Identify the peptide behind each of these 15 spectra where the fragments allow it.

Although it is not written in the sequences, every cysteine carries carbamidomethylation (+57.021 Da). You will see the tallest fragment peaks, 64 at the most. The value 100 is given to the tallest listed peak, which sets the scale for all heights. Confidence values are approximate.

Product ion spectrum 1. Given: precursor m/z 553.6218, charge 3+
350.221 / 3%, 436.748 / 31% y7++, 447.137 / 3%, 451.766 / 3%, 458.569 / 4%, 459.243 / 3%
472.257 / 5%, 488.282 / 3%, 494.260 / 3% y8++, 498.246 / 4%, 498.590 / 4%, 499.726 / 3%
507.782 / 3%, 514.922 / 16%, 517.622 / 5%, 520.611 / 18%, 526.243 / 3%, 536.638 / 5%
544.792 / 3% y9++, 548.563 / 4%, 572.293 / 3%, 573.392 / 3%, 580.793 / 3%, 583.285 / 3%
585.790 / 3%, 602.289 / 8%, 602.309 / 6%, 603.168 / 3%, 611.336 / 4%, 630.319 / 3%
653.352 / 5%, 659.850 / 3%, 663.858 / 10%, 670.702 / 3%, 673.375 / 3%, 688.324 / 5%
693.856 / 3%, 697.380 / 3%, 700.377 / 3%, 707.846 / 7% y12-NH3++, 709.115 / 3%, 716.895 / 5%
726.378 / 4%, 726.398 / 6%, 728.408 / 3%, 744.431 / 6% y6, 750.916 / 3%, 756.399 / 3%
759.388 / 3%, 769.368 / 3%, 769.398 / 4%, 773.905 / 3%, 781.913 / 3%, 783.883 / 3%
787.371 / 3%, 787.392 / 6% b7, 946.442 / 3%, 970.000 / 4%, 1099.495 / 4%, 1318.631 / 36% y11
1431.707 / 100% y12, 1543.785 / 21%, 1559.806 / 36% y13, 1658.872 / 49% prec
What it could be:
* VKLDDTDQRTPGWK - strong
Explained intensity: 53%; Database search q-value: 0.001; Order not fixed by the main ion series: R9-K14

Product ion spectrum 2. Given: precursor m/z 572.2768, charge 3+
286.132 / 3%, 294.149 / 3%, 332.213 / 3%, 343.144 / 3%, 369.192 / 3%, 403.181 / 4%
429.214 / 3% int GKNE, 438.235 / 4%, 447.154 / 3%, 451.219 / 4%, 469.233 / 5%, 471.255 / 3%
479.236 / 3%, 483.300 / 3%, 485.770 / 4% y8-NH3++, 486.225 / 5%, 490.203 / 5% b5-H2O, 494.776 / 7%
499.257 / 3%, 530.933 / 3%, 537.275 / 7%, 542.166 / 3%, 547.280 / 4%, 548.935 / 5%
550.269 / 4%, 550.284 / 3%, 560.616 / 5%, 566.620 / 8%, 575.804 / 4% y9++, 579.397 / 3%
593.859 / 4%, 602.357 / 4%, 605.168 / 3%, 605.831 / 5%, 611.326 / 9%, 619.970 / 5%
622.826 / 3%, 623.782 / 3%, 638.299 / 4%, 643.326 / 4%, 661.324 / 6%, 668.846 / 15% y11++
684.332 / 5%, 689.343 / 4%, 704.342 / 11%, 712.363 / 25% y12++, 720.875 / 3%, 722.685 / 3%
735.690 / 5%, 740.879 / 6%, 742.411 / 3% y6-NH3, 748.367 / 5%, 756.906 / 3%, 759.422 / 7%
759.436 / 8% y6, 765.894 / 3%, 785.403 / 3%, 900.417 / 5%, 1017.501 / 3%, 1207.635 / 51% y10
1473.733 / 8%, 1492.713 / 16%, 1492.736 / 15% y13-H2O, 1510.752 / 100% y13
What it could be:
* GFSSEGYIDGKNERR - strong
Explained intensity: 48%; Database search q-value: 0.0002; Order not fixed by the main ion series: G1-F2, Y7-D9, G10-R15

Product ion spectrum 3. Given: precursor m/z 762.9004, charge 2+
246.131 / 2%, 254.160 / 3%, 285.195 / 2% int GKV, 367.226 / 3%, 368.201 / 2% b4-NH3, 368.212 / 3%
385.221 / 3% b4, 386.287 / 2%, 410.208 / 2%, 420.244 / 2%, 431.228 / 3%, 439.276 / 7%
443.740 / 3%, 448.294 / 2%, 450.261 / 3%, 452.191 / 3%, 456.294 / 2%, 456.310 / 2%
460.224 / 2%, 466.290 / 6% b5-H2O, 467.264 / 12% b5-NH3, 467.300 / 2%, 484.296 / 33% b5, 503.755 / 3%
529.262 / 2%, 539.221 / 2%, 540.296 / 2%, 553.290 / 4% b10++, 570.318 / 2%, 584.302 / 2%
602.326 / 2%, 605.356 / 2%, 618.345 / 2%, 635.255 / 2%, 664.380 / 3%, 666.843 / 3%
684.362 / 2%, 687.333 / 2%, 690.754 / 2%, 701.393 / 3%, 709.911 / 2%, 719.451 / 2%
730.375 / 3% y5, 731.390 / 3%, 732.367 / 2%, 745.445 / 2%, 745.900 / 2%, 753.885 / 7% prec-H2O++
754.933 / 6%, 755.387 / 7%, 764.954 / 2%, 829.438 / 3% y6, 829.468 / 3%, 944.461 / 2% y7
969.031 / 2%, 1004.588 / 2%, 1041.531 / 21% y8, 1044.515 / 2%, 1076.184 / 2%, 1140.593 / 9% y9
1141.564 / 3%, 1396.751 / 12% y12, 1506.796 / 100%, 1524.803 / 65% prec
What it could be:
* QAGKVPDVFYCLK - very strong
Explained intensity: 45%; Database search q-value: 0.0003; Order not fixed by the main ion series: A2-K4, F9-Y10, C11-K13

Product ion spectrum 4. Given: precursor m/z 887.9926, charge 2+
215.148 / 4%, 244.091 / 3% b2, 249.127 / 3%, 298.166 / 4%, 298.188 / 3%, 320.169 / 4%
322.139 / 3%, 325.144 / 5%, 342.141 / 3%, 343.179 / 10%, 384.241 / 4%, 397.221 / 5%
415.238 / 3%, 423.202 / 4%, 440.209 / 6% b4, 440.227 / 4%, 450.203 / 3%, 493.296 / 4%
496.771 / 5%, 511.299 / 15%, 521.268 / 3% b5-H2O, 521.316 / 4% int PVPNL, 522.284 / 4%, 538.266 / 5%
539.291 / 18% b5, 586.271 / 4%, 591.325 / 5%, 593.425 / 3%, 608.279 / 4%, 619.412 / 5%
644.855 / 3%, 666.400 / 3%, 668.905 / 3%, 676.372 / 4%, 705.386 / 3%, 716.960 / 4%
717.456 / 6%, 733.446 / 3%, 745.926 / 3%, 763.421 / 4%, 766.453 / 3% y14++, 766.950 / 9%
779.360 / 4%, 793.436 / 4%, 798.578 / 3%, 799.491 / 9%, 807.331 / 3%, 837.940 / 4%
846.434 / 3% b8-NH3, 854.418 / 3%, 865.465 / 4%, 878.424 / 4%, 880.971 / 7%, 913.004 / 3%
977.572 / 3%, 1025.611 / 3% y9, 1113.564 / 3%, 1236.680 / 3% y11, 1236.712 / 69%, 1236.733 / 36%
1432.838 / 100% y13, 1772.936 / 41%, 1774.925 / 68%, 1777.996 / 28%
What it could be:
* ENVPVPNLNPNEVLVK - strong
Explained intensity: 24%; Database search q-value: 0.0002; Order not fixed by the main ion series: E1-N2, P6-N7, L8-K16

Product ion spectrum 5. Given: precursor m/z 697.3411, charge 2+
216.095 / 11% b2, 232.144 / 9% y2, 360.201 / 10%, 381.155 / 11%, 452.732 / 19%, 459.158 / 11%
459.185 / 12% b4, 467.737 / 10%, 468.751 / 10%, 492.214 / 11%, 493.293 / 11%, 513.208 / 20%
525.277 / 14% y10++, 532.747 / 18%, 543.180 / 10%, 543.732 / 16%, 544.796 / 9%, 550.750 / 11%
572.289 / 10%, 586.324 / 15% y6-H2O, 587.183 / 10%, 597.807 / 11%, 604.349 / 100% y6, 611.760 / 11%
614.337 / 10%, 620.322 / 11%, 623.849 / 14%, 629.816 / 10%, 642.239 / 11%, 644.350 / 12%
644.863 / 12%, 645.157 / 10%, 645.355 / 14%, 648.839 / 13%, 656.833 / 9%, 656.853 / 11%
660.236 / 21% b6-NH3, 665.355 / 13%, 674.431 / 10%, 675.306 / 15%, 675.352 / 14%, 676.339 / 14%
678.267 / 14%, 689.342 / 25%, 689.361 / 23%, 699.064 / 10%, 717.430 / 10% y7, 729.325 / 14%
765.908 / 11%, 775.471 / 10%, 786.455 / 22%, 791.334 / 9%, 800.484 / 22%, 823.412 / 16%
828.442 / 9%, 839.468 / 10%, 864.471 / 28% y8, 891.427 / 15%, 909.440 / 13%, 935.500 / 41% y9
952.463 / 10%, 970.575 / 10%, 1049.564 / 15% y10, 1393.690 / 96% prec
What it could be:
* TNENAM[+15.9949]ISTLAGR - very strong
Explained intensity: 36%; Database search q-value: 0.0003; Order not fixed by the main ion series: T1-N2, S8-A11, G12-R13

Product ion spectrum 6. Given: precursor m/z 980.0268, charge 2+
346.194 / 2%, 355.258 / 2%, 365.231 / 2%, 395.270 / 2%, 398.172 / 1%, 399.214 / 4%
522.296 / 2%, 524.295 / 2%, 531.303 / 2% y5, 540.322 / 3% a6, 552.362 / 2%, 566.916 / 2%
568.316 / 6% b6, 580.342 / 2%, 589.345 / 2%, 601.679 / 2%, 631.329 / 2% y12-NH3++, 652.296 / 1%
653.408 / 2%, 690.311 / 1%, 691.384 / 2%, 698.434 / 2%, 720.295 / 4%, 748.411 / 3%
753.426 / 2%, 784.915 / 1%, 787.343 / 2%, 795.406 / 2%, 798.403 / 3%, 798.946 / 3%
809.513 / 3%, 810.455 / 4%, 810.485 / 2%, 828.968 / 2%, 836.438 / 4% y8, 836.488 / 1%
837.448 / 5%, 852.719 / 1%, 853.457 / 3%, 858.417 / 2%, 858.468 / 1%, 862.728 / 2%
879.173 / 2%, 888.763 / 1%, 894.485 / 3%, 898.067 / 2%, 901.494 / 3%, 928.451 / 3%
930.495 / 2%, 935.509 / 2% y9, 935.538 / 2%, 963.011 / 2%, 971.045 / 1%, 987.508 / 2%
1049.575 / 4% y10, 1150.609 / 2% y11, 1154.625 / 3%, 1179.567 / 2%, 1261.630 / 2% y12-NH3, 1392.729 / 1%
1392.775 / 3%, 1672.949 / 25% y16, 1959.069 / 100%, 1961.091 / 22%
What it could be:
* TGQPAILQTNVFTGGKGNR - strong
Explained intensity: 18%; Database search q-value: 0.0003; Order not fixed by the main ion series: T1-Q3, P4-I6, L7-Q8, F12-G14, G15-R19

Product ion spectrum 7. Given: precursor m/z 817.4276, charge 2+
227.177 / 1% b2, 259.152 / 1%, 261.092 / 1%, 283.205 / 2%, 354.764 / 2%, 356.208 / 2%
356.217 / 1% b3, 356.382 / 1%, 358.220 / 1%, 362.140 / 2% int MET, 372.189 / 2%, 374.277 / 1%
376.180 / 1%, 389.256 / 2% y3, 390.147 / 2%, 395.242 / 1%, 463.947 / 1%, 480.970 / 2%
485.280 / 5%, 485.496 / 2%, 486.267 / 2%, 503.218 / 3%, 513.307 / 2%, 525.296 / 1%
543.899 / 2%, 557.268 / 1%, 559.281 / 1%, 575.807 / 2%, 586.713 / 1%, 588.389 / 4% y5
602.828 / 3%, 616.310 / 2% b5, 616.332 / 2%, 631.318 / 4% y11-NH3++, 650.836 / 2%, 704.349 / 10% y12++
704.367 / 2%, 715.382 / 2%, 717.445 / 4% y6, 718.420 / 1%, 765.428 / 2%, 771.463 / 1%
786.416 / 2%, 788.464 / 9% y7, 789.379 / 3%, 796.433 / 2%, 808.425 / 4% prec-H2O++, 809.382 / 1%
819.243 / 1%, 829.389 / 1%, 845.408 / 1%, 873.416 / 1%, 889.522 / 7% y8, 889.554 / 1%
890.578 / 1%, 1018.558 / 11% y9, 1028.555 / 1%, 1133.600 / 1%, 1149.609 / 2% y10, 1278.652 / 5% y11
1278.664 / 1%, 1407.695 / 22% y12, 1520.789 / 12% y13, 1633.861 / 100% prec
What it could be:
* ILEEMETAEKALTR - very strong
Explained intensity: 73%; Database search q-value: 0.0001; Order not fixed by the main ion series: K10-A11, L12-R14

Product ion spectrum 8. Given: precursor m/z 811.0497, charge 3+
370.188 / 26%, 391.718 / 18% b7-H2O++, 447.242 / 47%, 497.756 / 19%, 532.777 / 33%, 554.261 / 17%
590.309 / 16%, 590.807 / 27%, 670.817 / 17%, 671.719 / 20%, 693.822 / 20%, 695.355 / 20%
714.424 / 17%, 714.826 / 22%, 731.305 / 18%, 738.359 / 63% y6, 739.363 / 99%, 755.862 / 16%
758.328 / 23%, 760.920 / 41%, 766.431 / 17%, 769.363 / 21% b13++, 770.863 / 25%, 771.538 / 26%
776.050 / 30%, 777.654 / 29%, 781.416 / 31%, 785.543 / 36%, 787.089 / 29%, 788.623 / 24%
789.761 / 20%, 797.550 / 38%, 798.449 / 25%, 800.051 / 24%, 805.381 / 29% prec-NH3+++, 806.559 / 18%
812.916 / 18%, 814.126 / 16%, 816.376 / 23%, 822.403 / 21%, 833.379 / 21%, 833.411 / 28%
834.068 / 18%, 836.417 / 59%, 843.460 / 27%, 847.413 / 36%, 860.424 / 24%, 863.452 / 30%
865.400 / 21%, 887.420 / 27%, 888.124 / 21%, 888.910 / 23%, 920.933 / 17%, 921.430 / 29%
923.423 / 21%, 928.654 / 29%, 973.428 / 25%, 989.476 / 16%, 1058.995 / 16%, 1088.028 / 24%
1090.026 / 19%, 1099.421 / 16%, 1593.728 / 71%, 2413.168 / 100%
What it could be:
* VFRNPVSYESEDNGVYQQSGR - weak

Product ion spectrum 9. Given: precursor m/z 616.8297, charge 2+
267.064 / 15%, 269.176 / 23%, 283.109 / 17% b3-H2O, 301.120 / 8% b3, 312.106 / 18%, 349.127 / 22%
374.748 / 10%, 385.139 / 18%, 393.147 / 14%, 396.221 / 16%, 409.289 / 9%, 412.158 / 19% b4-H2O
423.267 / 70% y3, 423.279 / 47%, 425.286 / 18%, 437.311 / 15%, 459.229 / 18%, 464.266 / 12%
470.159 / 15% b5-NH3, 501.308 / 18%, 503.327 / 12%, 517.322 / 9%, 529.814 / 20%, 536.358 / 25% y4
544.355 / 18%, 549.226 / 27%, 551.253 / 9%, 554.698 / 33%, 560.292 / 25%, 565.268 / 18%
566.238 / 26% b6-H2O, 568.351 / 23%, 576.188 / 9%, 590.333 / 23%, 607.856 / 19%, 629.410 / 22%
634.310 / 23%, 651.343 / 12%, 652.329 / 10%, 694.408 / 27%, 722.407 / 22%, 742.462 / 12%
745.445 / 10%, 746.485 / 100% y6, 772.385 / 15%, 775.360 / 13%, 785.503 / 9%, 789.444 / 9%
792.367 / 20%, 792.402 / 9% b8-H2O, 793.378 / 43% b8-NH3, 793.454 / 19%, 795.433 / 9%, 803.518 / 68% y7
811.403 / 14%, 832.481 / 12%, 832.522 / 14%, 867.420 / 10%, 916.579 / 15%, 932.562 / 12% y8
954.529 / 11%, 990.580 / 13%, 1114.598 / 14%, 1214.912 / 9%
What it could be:
* ENGEGPLIYLK - strong
Explained intensity: 32%; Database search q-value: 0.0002; Order not fixed by the main ion series: E1-G3, P6-L7, Y9-K11

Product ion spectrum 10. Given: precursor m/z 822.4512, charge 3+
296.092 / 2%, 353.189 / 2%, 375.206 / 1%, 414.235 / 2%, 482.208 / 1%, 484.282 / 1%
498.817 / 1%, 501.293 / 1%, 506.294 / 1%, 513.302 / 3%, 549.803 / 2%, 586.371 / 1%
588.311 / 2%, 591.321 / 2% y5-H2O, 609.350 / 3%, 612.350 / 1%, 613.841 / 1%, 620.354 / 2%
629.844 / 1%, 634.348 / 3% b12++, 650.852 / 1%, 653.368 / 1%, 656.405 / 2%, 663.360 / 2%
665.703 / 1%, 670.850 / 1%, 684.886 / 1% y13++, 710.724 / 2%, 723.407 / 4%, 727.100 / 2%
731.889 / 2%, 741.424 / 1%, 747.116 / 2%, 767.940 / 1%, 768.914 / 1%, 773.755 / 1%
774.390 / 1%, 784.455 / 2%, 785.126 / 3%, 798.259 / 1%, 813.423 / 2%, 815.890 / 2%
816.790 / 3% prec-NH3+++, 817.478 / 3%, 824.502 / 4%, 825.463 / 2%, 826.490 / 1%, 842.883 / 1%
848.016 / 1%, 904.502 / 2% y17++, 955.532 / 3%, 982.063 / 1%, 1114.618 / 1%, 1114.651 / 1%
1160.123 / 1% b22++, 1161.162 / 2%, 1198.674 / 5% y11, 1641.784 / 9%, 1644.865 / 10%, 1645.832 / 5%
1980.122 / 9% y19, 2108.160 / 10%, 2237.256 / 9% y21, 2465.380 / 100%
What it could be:
* DIKEATDKPVAVGFGISKPEHVK - strong
Explained intensity: 14%; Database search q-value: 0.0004; Order not fixed by the main ion series: D1-I2, K3-E4, A5-T6, D7-V10, A11-V12, G13-V22

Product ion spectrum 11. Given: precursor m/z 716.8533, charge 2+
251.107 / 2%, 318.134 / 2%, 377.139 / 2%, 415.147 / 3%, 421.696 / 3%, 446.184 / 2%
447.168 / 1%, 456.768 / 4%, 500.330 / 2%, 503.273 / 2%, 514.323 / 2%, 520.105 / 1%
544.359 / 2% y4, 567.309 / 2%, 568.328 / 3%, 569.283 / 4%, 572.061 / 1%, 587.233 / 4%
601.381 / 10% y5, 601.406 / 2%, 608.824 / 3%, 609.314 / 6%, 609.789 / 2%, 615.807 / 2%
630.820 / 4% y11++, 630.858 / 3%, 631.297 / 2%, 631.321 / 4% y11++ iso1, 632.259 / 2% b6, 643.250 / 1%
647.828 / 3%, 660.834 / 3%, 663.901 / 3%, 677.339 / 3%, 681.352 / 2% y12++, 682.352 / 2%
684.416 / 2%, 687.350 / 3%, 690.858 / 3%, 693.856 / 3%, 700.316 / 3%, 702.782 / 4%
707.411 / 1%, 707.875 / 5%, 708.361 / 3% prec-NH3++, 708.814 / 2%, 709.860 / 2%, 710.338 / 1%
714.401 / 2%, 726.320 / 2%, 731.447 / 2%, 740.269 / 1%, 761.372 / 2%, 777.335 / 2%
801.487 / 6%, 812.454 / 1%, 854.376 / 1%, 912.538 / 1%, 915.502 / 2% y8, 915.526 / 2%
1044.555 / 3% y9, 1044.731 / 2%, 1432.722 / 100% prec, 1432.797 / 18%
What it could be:
* ATSEENAEGQIRK - strong
Explained intensity: 47%; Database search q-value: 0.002; Order not fixed by the main ion series: S3-E4, A7-E8, Q10-K13

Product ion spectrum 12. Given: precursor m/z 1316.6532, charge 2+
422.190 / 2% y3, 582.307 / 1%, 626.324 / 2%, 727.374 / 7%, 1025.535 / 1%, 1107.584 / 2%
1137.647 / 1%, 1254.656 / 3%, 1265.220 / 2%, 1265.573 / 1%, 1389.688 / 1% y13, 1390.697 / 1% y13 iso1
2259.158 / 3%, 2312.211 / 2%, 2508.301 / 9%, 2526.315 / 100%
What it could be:
* [+42.0106]-DVVM[+15.9949]TQTPLSLPVSLGDQASISCR - weak

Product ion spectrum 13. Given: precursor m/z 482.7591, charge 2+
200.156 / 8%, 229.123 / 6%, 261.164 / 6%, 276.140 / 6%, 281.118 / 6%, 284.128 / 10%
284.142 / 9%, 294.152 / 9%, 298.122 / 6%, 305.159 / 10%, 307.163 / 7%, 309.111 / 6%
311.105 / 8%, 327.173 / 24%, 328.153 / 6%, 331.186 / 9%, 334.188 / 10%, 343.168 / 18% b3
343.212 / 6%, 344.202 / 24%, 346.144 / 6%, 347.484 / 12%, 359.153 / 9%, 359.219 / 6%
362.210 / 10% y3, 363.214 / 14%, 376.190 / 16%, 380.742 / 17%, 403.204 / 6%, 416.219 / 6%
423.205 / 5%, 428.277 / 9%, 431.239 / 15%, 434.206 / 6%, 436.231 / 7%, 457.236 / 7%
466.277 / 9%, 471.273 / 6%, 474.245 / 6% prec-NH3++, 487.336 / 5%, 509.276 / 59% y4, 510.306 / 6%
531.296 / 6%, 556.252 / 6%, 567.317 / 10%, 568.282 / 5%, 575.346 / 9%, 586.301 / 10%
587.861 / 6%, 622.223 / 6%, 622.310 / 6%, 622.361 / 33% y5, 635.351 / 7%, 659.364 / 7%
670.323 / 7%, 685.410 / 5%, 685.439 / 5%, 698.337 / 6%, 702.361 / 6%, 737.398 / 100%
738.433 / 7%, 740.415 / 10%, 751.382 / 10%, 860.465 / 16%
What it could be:
* NLDLFQSK - strong
Explained intensity: 18%; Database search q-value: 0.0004; Order not fixed by the main ion series: N1-D3, Q6-K8

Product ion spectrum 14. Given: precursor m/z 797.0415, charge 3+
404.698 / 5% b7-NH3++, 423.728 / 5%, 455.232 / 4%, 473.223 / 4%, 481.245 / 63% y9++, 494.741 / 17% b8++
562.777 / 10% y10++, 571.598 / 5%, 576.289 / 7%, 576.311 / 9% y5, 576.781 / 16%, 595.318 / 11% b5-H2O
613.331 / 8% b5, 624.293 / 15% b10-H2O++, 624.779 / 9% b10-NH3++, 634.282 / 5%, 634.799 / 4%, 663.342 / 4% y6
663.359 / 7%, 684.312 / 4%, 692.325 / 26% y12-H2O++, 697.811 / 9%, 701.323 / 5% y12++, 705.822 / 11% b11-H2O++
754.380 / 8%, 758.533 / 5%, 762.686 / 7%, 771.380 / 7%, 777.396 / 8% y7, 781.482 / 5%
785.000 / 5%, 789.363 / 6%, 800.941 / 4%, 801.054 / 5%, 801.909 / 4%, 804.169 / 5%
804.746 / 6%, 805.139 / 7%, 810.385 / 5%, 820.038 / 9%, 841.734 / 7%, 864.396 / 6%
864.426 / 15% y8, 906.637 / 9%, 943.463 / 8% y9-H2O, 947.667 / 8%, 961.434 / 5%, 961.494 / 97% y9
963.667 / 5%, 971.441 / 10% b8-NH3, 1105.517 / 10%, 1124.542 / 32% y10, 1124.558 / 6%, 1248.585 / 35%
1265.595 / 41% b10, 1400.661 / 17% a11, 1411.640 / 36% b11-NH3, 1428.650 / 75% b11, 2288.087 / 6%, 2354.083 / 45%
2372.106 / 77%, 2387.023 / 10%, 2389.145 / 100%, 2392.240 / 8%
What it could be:
* QPHHLPDYYNYPSNSSSLNR - strong
Explained intensity: 52%; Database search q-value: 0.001; Order not fixed by the main ion series: Q1-L5, P6-Y8, Y9-N10, S16-R20

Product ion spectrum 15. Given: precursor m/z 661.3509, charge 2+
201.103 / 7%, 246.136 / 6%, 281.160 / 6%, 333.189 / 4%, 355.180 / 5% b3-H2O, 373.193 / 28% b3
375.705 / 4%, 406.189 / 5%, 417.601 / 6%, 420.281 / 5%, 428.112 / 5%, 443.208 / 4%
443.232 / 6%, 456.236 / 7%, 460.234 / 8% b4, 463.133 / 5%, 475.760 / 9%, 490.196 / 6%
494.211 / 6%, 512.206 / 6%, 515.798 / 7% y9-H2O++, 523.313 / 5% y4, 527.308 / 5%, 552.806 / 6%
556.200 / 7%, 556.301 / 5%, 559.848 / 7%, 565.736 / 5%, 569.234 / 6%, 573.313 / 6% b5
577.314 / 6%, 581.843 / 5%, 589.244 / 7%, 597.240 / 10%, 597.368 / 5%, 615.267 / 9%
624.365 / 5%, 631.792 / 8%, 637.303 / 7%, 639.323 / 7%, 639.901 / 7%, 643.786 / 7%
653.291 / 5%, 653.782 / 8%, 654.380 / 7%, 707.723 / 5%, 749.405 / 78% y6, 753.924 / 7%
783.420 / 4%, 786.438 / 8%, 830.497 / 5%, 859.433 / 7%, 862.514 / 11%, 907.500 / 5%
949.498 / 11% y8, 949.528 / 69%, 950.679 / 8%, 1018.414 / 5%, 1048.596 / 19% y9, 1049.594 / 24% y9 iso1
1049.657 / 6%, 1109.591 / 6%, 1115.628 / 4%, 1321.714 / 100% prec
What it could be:
* CLVSLPEGYKR - strong
Explained intensity: 43%; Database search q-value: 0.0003; Order not fixed by the main ion series: C1-L2, P6-E7, G8-R11

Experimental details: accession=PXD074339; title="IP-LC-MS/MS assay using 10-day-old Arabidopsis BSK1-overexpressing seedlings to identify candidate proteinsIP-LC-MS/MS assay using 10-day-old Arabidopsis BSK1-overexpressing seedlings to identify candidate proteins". The sample analysed here came from Arabidopsis thaliana. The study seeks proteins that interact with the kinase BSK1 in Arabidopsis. Sample conditions: material: seedlings; time: 10 days; extract: anti-GFP immunoprecipitation. The proteins underwent trypsin digestion. Which instrument and fragmentation? timsTOF Pro and CID.